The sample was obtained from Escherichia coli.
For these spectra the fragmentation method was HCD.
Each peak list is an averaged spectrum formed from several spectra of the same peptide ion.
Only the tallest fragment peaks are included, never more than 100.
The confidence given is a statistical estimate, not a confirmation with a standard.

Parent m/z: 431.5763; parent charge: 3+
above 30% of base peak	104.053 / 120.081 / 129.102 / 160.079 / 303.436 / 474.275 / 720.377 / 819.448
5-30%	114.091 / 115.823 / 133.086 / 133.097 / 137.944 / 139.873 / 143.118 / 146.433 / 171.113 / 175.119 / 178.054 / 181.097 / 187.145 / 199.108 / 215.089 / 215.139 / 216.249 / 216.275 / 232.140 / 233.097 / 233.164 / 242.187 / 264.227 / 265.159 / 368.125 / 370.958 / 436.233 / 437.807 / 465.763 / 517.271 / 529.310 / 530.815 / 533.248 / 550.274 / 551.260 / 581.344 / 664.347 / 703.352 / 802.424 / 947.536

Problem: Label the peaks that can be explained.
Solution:
| m/z | ion |
|---|---|
| 104.053 | Imm-M |
| 720.377 | y7 |
| 819.448 | y8 |
| 120.081 | Imm-F |
| 474.275 | b4 |
| 436.233 | y4 |
| 550.274 | y5 |
| 187.145 | int TI-CO |
| 232.140 | y2 |
| 171.113 | int GI |
| 802.424 | y8-NH3 |
| 530.815 | y10(2+) |
| 703.352 | y7-NH3 |
| 533.248 | y5-NH3 |
| 143.118 | int GI-CO |
| 465.763 | y9-NH3(2+) |
| 581.344 | y11(2+) |
| 947.536 | y9 |
| 242.187 | int IK |
| 215.139 | int TI |
| 175.119 | y1 |
| 233.097 | b2 |
| 215.089 | b2-H2O |

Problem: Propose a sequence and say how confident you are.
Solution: MTIKVGINGFGR - very high

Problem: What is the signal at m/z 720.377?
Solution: The m/z 720.377 peak is y7, meaning the last 7 residues (GINGFGR), charge 1+.

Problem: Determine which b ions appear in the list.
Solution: b2 and b4.

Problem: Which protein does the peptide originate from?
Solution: Glyceraldehyde-3-phosphate dehydrogenase A (gapA, P0A9B2), residues 1 to 12.